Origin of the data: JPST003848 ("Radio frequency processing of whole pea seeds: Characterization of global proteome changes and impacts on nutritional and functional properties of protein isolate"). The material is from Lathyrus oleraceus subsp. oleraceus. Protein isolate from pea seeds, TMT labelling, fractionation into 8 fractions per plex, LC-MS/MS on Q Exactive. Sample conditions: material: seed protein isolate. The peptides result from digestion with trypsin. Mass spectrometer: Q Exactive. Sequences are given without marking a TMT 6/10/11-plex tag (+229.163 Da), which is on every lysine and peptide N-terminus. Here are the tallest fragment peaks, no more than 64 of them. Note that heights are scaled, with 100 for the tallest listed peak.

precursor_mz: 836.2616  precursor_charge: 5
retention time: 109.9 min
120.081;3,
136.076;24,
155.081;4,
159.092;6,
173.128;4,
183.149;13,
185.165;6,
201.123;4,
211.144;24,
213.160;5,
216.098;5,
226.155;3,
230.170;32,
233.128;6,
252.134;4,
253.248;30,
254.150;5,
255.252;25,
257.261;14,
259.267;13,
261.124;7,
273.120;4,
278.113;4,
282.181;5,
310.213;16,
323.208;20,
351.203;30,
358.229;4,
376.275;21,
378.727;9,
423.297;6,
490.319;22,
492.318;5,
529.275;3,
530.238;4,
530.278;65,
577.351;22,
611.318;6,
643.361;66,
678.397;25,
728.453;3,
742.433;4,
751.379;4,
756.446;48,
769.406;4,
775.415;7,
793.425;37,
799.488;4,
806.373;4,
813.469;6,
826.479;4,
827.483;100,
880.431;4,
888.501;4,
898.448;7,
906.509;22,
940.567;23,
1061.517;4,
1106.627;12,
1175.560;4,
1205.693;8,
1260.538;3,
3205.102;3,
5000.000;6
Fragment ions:
  376.275 y1 +K
  490.319 y2 +N
  577.351 y3 +S
  678.397 y4 +T
  793.425 y5 +D
  906.509 y6 +L
  1106.627 y8 +SL
  1205.693 y9 +V
  358.229 b1 +Q
  530.278 b3 +GD
  643.361 b4 +L
  756.446 b5 +I
  827.483 b6 +A
  940.567 b7 +I
  775.415 y5-H2O
  888.501 y6-H2O
  728.453 a5
  799.488 a6
  155.081 int. PG
  173.128 int. SL-CO
  183.149 int. IP-CO
  185.165 int. LV-CO
  201.123 int. SL
  211.144 int. IP
  213.160 int. LV
  216.098 int. NT
  233.128 int. PY-CO
  252.134 int. PPG
  254.150 int. PGV
  261.124 int. PY
  273.120 int. GNT
  278.113 int. YN
  282.181 int. AIP
  310.213 int. PLV
  351.203 int. PPGV
  423.297 int. PLVI
  611.318 int. PPGVPY
  136.076 imm Y
  159.092 imm W
  230.170 whole tag
Best hit: QGDLIAIPPGVPYWTYNYGNTPLVIVSLLDTSNK
Confidence in the match: 90%
Formula: C189[13C]8H304N42[15N]2O55; Mass error: +3.9 ppm; Explained intensity: 79%; Protein match: Cupin type-1 domain-containing protein (KIW84_032049, A0A9D4XTC5); Measured neutral mass: 4176.272 Da; Order not shown by the fragments: G2-D3, P8-I25, S27-L28